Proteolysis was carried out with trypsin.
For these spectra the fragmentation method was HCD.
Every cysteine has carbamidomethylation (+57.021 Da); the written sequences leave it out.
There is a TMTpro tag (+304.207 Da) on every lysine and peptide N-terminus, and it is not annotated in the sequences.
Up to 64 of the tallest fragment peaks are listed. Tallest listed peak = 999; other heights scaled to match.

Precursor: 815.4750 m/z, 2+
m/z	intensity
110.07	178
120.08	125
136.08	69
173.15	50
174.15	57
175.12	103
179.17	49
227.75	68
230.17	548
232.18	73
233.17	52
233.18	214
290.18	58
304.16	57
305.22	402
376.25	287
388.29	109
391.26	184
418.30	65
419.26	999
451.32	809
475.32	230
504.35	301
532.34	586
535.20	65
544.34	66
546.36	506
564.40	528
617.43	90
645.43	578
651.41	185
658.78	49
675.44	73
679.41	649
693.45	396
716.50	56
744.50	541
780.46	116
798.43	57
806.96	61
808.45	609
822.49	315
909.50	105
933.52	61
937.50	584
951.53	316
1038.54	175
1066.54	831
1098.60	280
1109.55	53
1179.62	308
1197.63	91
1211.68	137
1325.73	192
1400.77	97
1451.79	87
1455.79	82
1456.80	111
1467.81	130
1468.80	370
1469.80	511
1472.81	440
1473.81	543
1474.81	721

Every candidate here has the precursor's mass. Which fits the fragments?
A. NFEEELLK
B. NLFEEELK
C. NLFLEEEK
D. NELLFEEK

Chosen: B (NLFEEELK). Matching b and y ions: 6 for A, 14 for B, 8 for C and 4 for D.

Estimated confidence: 0.99
Annotated peaks:
y1	451.32
y2	564.40
y3	693.45
y4	822.49
y5	951.53
y6	1098.60
y7	1211.68
b1	419.26
b2	532.34
b3	679.41
b4	808.45
b5	937.50
b6	1066.54
b7	1179.62
y3-H2O	675.44
y5-H2O	933.52
a1	391.26
a2	504.35
a3	651.41
a4	780.46
a5	909.50
a6	1038.54
p-NH3++	806.96
internal FEEE	535.20
Imm-F	120.08
cleaved tag	305.22